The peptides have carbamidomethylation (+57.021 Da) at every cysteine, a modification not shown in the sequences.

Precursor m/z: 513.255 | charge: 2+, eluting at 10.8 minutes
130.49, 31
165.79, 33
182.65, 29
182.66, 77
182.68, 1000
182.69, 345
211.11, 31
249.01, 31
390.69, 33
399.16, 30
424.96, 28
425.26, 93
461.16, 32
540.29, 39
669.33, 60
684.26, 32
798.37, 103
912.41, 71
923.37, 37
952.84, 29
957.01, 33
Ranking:
- INEEDHLR, very strong, 99%
PTMs: none | Monoisotopic mass: 1024.4938 Da | Intensity explained: 20% | Neutral mass: 1024.495 Da | Termini: one end was not made by the enzyme | Order not fixed by the main ion series: H6-R8
Interpreted peaks: 211.11: b2-NH3+, 390.69: y6-H2O++, 425.26: y3+, 540.29: y4+, 669.33: y5+, 798.37: y6+, 912.41: y7+

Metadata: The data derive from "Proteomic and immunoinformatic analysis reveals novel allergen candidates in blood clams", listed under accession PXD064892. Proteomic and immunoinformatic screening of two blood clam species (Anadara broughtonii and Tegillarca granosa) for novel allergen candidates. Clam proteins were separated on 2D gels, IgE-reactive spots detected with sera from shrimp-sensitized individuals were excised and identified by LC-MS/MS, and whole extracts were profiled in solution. Enzymatic digestion was performed using trypsin. Source instrument: Orbitrap Exploris 240.